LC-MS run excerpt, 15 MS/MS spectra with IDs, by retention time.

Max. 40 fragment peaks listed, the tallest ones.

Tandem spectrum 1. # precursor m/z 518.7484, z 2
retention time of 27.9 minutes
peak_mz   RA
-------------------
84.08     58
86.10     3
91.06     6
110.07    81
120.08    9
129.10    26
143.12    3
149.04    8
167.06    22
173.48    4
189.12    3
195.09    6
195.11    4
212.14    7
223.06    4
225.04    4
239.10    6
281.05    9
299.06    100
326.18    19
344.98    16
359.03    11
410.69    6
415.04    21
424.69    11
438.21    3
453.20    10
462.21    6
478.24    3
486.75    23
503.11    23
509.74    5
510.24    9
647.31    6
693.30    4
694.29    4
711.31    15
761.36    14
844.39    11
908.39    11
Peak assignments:
ion	m/z
Imm-K-NH3	84.08
Imm-L/I	86.10
Imm-H	110.07
Imm-F	120.08
y2	189.12
b2-CH4SO	212.14
y3	326.18
b7(2+)	424.69
b8(2+)	453.20
prec-CH4SO(2+)	486.75
prec-H2O(2+)	509.74
prec-NH3(2+)	510.24
b6-CH4SO	647.31
b6-H2O	693.30
b6-NH3	694.29
b6	711.31
y7	761.36
y8-CH4SO	844.39
y8	908.39
Interpretation: KM(+15.99)SNSFHGI
Confidence: very strong
Not ruled out: none
Error: +1.4 ppm; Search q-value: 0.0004; Species: Homo sapiens; Stretches of unproven order: S3-F6

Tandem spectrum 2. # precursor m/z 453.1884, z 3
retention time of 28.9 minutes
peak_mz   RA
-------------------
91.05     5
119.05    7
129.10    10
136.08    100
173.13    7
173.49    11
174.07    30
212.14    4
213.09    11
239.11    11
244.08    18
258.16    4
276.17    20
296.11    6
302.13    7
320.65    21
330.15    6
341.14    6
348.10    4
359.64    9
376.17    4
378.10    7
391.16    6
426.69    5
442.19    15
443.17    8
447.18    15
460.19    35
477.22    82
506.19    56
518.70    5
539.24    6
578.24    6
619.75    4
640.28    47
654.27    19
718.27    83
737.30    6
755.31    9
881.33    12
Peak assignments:
ion	m/z
Imm-Y	136.08
internal-PD	213.09
b4-CH4SO	442.19
prec-H2O(3+)	447.18
y4	477.22
b4	506.19
y5	640.28
b6-CH4SO	654.27
b6	718.27
y6-H2O	737.30
y6	755.31
b7	881.33
Interpretation: M(+15.99)TEQPDYDLET
Confidence: strong
Not ruled out: none
Error: +3.1 ppm; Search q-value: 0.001; Species: Homo sapiens; Stretches of unproven order: M1-Q4, D8-T11

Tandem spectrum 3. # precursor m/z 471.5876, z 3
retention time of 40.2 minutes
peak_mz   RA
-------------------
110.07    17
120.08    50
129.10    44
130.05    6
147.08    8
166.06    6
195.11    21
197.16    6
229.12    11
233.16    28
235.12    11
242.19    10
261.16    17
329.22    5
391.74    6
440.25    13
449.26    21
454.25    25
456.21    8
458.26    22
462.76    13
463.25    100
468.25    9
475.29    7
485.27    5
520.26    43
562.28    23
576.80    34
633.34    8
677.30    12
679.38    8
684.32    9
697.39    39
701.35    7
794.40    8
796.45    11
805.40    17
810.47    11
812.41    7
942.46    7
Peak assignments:
ion	m/z
Imm-H	110.07
Imm-F	120.08
a2	233.16
b2	261.16
y8(2+)	520.26
y4	562.28
y9(2+)	576.80
y10(2+)	633.34
y5	677.30
y6	805.40
y7	942.46
Interpretation: FLLPHKDQRQM
Confidence: very strong
Not ruled out: none
Error: +1.1 ppm; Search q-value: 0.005; Species: Homo sapiens; Stretches of unproven order: Q8-M11

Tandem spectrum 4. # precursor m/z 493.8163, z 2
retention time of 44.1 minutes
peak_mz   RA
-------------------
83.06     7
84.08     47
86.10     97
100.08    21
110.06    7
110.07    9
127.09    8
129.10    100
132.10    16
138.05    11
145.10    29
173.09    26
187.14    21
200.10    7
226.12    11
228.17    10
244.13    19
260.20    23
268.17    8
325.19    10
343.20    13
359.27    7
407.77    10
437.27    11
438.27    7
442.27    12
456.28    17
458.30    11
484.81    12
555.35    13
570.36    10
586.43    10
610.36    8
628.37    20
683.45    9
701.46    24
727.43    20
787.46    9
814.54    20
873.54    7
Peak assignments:
ion	m/z
Imm-K-NH3	84.08
Imm-L/I	86.10
y1	132.10
a2	145.10
b2	173.09
internal-KV	228.17
internal-DK	244.13
y2	260.20
b3-H2O	268.17
internal-DKV	343.20
y3	359.27
y7(2+)	407.77
internal-DKVV	442.27
internal-IDKV	456.28
y8(2+)	458.30
prec-H2O(2+)	484.81
y5	586.43
b6-H2O	610.36
b6	628.37
y6-H2O	683.45
y6	701.46
b7	727.43
y7	814.54
Interpretation: ATIDKVVKI
Confidence: very strong
Not ruled out: none
Error: +0.9 ppm; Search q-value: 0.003; Species: Homo sapiens; Stretches of unproven order: K5-V6

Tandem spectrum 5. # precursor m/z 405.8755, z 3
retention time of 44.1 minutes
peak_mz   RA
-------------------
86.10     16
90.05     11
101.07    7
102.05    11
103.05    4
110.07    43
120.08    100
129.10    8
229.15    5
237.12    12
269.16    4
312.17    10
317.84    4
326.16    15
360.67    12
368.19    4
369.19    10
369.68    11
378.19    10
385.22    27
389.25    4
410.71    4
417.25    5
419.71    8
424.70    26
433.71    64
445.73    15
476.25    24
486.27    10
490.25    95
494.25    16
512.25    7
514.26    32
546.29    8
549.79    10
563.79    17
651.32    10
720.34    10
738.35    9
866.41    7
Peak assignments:
ion	m/z
Imm-L/I	86.10
y1	90.05
Imm-Q	101.07
Imm-E	102.05
Imm-H	110.07
Imm-F	120.08
y2	237.12
b5(2+)	326.16
b6-H2O(2+)	360.67
b3-NH3	368.19
b6(2+)	369.68
b3	385.22
b7-H2O(2+)	424.70
b7(2+)	433.71
internal-SQIF	476.25
a4	486.27
b8(2+)	490.25
b4	514.26
b9(2+)	563.79
b5	651.32
b6-H2O	720.34
b6	738.35
b7	866.41
Interpretation: RLDEHSQIFA
Confidence: very strong
Not ruled out: none
Error: +0.2 ppm; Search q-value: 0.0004; Species: Homo sapiens; Stretches of unproven order: R1-D3

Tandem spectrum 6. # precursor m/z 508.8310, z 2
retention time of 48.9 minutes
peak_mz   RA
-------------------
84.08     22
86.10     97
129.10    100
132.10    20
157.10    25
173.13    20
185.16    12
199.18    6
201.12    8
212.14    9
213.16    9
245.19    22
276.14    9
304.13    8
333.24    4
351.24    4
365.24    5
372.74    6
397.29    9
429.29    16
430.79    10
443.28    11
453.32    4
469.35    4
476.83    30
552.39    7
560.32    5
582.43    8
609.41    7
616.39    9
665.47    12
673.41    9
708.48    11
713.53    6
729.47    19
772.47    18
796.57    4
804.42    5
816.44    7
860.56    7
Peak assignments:
ion	m/z
Imm-K-NH3	84.08
Imm-L/I	86.10
y1	132.10
y2-H2O	213.16
b6(2+)	365.24
b8(2+)	443.28
b4-CH4SO	453.32
prec-CH4SO(2+)	476.83
b5-CH4SO	552.39
b5	616.39
b6-CH4SO	665.47
b6	729.47
Interpretation: KLKM(+15.99)VLGVL
Confidence: strong
Not ruled out: none
Error: +1.1 ppm; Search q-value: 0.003; Species: Homo sapiens; Stretches of unproven order: K1-V5, G7-V8

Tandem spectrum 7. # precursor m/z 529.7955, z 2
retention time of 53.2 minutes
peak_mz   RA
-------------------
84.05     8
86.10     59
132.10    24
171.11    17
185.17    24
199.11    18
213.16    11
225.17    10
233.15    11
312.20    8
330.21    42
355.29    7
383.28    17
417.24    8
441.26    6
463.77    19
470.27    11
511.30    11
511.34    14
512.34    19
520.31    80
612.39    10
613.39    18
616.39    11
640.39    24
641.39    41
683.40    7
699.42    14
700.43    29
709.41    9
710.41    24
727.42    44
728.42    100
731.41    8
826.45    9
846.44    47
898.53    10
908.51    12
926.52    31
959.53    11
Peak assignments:
ion	m/z
Imm-L/I	86.10
a2	185.17
b2	213.16
y2	233.15
b8(2+)	470.27
y5	616.39
y6	731.41
b7	826.45
y7	846.44
y8	959.53
Interpretation: VLDDNRLLT
Confidence: very strong
Not ruled out: none
Error: -0.3 ppm; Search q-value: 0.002; Species: Homo sapiens; Stretches of unproven order: N5-L7
Likely interfering peptide: RLIQESPTL, charge 2, m/z 528.81; its peaks: y1 132.10, y3 330.21, b3 383.28, y4 417.24, b4 511.34, b5 640.39, b6 727.42

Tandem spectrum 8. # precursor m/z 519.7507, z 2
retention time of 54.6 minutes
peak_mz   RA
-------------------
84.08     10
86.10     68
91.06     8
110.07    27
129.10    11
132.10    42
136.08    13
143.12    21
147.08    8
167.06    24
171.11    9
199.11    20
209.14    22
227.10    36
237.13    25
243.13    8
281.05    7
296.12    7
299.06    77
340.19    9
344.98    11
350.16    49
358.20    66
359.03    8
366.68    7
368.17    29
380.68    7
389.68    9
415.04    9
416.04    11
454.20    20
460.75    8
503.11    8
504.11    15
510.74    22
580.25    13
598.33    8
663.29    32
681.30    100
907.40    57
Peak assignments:
ion	m/z
Imm-L/I	86.10
Imm-H	110.07
y1	132.10
internal-TP-CO	171.11
internal-TP	199.11
a2	209.14
internal-PE	227.10
b2	237.13
y2-H2O	243.13
y3-H2O	340.19
b3-H2O	350.16
y3	358.20
b3	368.17
b7-H2O(2+)	380.68
b7(2+)	389.68
b8(2+)	454.20
prec-H2O(2+)	510.74
b5	580.25
b6-H2O	663.29
b6	681.30
b8	907.40
Interpretation: HVMPDTPEI
Confidence: very strong
Not ruled out: none
Error: +1.6 ppm; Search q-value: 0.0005; Species: Homo sapiens; Stretches of unproven order: H1-V2, P4-D5

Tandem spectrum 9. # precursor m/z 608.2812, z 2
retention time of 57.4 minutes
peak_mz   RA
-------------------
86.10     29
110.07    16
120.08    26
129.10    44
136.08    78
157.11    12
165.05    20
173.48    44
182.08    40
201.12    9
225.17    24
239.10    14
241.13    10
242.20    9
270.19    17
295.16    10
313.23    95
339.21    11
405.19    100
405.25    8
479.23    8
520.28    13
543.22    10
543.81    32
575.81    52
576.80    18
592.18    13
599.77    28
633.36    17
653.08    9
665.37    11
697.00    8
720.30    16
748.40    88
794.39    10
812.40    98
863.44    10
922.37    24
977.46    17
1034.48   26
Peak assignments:
ion	m/z
Imm-L/I	86.10
Imm-Y	136.08
y1	182.08
y2	239.10
b3	405.25
b4	520.28
prec-NH3(2+)	599.77
b5	633.36
b8	977.46
b9	1034.48
Interpretation: KLYDLDNDGY
Confidence: very strong
Not ruled out: none
Error: +1.9 ppm; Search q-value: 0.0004; Species: Homo sapiens; Stretches of unproven order: K1-Y3, D6-D8

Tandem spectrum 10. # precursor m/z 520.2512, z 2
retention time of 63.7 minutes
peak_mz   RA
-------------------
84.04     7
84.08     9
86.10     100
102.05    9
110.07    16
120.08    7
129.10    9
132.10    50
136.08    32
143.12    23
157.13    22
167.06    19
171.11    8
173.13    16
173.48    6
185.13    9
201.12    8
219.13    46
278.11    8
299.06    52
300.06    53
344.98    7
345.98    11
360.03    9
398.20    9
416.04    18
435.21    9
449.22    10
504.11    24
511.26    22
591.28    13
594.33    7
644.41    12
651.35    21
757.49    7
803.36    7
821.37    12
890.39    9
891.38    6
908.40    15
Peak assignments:
ion	m/z
Imm-E-H2O	84.04
Imm-L/I	86.10
Imm-E	102.05
y1	132.10
Imm-Y	136.08
a2	157.13
b2	185.13
y2-H2O	201.12
y2	219.13
internal-YN	278.11
y4	449.22
b5	591.28
b7-H2O	803.36
b7	821.37
b8-H2O	890.39
b8-NH3	891.38
b8	908.40
Interpretation: ALYNETESL
Confidence: very strong
Not ruled out: none
Error: +0.9 ppm; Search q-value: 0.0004; Species: Homo sapiens; Stretches of unproven order: A1-L2, Y3-E5, T6-E7

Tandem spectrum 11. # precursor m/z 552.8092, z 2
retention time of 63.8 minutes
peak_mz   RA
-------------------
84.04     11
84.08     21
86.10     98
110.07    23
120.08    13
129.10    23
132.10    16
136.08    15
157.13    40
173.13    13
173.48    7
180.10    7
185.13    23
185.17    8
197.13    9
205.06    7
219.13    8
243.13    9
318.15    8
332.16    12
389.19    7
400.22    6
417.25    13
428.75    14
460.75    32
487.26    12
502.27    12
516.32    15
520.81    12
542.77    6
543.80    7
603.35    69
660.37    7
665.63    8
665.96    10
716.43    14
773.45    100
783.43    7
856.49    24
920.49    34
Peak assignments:
ion	m/z
Imm-E-H2O	84.04
Imm-L/I	86.10
y1	132.10
a2	157.13
b2	185.13
internal-M(+15.99)G	205.06
y2-H2O	243.13
internal-LM(+15.99)G	318.15
b3	332.16
b4	389.19
y3-NH3	400.22
y3	417.25
y8-CH4SO(2+)	428.75
y8(2+)	460.75
b9(2+)	487.26
b5	502.27
y4	516.32
prec-CH4SO(2+)	520.81
prec-H2O(2+)	543.80
y5	603.35
y6	716.43
y7	773.45
y8-CH4SO	856.49
y8	920.49
Interpretation: ALM(+15.99)GLSVREL
Confidence: very strong
Not ruled out: none
Error: +2.7 ppm; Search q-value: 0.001; Species: Homo sapiens; Stretches of unproven order: A1-L2, R8-E9

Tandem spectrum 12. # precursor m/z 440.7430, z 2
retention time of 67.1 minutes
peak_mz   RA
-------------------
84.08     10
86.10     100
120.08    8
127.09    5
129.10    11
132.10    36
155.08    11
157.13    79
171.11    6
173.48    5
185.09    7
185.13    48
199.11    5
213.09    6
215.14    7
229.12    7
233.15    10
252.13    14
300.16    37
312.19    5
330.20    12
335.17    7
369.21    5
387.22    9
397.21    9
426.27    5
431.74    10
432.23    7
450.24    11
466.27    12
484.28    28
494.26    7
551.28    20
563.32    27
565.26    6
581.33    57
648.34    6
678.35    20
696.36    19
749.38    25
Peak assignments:
ion	m/z
Imm-L/I	86.10
internal-PG-CO	127.09
y1	132.10
internal-PG	155.08
a2	157.13
internal-PT-CO	171.11
internal-DP-CO	185.09
b2	185.13
internal-PT	199.11
internal-DP	213.09
y2-H2O	215.14
internal-LD	229.12
y2	233.15
internal-PPG	252.13
b3	300.16
y3-H2O	312.19
y3	330.20
y4-H2O	369.21
y4	387.22
b4	397.21
prec-H2O(2+)	431.74
prec-NH3(2+)	432.23
internal-PPGPT	450.24
y5-H2O	466.27
y5	484.28
b5	494.26
b6	551.28
y6-H2O	563.32
y6	581.33
b7	648.34
y7-H2O	678.35
y7	696.36
b8	749.38
Interpretation: ALDPPGPTL
Confidence: very strong
Not ruled out: none
Error: +1.4 ppm; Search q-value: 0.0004; Species: Homo sapiens; Stretches of unproven order: A1-L2

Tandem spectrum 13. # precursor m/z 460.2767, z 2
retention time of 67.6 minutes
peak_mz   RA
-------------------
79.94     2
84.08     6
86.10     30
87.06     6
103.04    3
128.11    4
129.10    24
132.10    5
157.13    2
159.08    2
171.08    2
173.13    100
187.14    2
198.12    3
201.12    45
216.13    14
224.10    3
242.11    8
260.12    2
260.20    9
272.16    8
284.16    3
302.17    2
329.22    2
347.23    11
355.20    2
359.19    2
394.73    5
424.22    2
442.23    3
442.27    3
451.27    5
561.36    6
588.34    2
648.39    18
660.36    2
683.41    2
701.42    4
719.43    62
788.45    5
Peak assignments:
ion	m/z
Imm-K-NH3	84.08
Imm-L/I	86.10
y1	132.10
internal-AS	159.08
a2	173.13
internal-SK-H2O	198.12
b2	201.12
internal-SK	216.13
internal-AST-H2O	242.11
internal-AST	260.12
y2	260.20
b3	272.16
internal-STL-H2O	284.16
internal-STL	302.17
y3-H2O	329.22
y3	347.23
b4	359.19
b8(2+)	394.73
b5-H2O	442.23
prec-H2O(2+)	451.27
y5	561.36
y6	648.39
b7	660.36
y7-H2O	701.42
y7	719.43
b8	788.45
Interpretation: SLASTLSKL
Confidence: very strong
Not ruled out: none
Error: +0.3 ppm; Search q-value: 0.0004; Species: Homo sapiens; Stretches of unproven order: S1-L2, T5-L6

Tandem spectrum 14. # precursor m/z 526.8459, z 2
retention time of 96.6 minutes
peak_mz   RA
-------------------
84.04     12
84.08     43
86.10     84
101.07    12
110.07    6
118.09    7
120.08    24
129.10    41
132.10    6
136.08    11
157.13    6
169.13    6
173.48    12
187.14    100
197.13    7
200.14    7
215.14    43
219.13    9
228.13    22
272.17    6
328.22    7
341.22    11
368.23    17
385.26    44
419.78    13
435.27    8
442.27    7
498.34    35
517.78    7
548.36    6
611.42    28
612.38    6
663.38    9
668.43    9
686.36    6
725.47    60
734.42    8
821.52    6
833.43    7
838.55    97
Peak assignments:
ion	m/z
Imm-L/I	86.10
y1	132.10
a2	187.14
b2-H2O	197.13
internal-LN-CO	200.14
b2	215.14
internal-LN	228.13
b3	328.22
internal-ILN	341.22
y3-NH3	368.23
y3	385.26
y7(2+)	419.78
b4	442.27
y4	498.34
y5	611.42
b6	668.43
y6	725.47
y7-NH3	821.52
y7	838.55
Interpretation: TILNLLPRL
Confidence: very strong
Not ruled out: none
Error: +1.8 ppm; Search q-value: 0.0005; Species: Homo sapiens; Stretches of unproven order: T1-I2, P7-R8

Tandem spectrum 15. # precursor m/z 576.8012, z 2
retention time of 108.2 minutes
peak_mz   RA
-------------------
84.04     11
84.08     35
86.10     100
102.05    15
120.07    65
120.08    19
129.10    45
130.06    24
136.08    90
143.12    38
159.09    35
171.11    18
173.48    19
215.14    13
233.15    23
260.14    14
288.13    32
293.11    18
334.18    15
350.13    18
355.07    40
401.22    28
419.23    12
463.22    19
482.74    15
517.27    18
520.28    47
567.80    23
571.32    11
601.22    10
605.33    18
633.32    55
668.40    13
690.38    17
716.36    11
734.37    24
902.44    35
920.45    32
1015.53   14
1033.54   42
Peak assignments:
ion	m/z
Imm-E-H2O	84.04
Imm-L/I	86.10
y1-H2O	102.05
y1	120.07
Imm-Y	136.08
a2	143.12
Imm-W	159.09
b2	171.11
y2-H2O	215.14
y2	233.15
internal-TW-CO	260.14
internal-TW	288.13
internal-YE	293.11
b3	334.18
internal-YEG	350.13
y3-H2O	401.22
y3	419.23
b4	463.22
y4	520.28
prec-H2O(2+)	567.80
a6	605.33
b6	633.32
y6	690.38
b7-H2O	716.36
b7	734.37
b8-H2O	902.44
b8	920.45
b9-H2O	1015.53
b9	1033.54
Interpretation: GLYEGLTWLT
Confidence: very strong
Not ruled out: none
Error: +1.4 ppm; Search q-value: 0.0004; Species: Homo sapiens; Stretches of unproven order: G1-L2, G5-L6

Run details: Taxonomy: Homo sapiens. Recorded for this sample: run type: fraction series; strain: SK-N-MC expressing HLA-A*02:01; material: cells; health: Ewing sarcoma; treatment: interferon gamma; dose: 100 IU/mL; time: 24 h; extract: HLA class I peptides (bb7.2 immunoprecipitation); fraction: 7. Digestion: none; peptides measured without protease treatment. The measurements used Orbitrap Fusion as the mass spectrometer and HCD for fragmentation.